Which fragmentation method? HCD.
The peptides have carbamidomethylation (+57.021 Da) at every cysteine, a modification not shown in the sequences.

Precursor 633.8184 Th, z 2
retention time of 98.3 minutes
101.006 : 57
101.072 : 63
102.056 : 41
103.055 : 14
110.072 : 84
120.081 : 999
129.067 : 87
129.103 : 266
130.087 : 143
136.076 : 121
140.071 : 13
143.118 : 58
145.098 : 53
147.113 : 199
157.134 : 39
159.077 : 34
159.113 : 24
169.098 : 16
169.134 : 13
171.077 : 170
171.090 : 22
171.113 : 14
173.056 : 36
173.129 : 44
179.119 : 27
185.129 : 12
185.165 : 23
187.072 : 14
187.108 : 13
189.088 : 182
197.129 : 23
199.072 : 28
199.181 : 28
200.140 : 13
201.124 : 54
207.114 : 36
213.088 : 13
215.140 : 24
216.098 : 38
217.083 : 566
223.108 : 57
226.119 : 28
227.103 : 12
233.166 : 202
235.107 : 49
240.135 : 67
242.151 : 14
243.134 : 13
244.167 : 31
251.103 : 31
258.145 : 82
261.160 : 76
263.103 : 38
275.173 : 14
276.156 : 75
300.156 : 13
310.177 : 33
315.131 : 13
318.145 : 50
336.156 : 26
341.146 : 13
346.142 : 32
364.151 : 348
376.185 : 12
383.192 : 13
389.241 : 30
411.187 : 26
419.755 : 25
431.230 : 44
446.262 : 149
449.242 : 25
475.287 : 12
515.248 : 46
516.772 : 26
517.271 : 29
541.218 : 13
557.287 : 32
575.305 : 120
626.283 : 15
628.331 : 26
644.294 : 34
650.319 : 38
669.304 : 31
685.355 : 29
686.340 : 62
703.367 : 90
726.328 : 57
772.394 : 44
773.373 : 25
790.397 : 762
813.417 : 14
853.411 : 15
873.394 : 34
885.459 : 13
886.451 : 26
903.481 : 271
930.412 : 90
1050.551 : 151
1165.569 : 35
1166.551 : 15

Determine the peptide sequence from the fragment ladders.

Converting the precursor at m/z 633.8184 (2+) to neutral mass gives 1265.622 Da.

The y ions, taken from the C-terminus, build up from water plus a proton (19.018):
y1 147.113: +128.095 = K
y2 276.156: +129.043 = E
y3 389.241: +113.085 = L/I
y4 446.262: +57.021 = G
y5 575.305: +129.043 = E
y6 703.367: +128.062 = Q
y7 790.397: +87.030 = S
y8 903.481: +113.084 = L/I
y9 1050.551: +147.070 = F
y10 1165.569: +115.018 = D
Going from the last y ion to the whole peptide (MH+): 101.06 = T

The b series is read from the N-terminus and starts from a proton (1.007):
b2 217.083: +216.076 = a gap, perhaps D + T, or E + S
b3 364.151: +147.068 = F

The match is the peptide TDFLSQEGLEK. Its calculated mass is 1265.614 Da. The masses do not tell L from I, so that choice is not read from the ladders.

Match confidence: 0.99
Fragment ions: y1+ +K (147.113); y2+ +E (276.156); y3+ +L (389.241); y4+ +G (446.262); y5+ +E (575.305); y6+ +Q (703.367); y7+ +S (790.397); y8+ +L (903.481); y9+ +F (1050.551); y10+ +D (1165.569); b2+ +TD (217.083); b3+ +F (364.151); y1-H2O+ (129.103); y1-NH3+ (130.087); y2-H2O+ (258.145); y6-H2O+ (685.355); y6-NH3+ (686.340); y7-H2O+ (772.394); y7-NH3+ (773.373); y8-NH3+ (886.451); y9-H2O++ (516.772); y9-NH3++ (517.271); b2-H2O+ (199.072); b3-H2O+ (346.142); a2+ (189.088); a3+ (336.156); internal GL-CO (143.118); internal EG-CO (159.077); internal GL (171.113); internal LS-CO (173.129); internal EG (187.072); internal LS (201.124); internal LE-CO (215.140); internal SQ (216.098); internal FL-CO (233.166); internal DF-CO (235.107); internal LE (243.134); internal FL (261.160); internal DF (263.103); internal EGL (300.156); internal QEG (315.131); internal DFL (376.185); Q immonium (101.072); E immonium (102.056); F immonium (120.081)